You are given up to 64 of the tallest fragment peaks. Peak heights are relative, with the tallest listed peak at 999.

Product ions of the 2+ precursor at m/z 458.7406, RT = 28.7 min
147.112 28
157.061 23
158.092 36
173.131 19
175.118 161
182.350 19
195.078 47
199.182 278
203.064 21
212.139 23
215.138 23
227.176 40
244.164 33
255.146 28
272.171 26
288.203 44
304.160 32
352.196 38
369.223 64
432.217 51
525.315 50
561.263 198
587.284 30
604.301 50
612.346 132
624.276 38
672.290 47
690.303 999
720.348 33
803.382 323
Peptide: IIEEQER
How sure: 0.99
Other contenders: n/a
Mods: none
Elemental formula: C38H65N11O15
Share of listed intensity explained: 74%
Cleavages seen: 6 of 6
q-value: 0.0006
Precursor neutral mass: 915.467 Da
Fragment matches:
158.092 → y1-NH3
175.118 → y1
199.182 → a2
227.176 → b2
304.160 → y2
432.217 → y3
561.263 → y4
672.290 → y5-H2O
690.303 → y5
803.382 → y6
Likely co-fragmented peptide: HGSDLNHSGVPPR (3+), giving y2 272.171, y3 369.223, y5 525.315, y6 612.346, b6 624.276

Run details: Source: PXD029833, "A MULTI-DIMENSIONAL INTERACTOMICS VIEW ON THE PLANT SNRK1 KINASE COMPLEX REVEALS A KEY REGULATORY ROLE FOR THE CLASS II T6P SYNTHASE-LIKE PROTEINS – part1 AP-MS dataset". This one is from Arabidopsis thaliana. The peptides come from proteins digested with trypsin.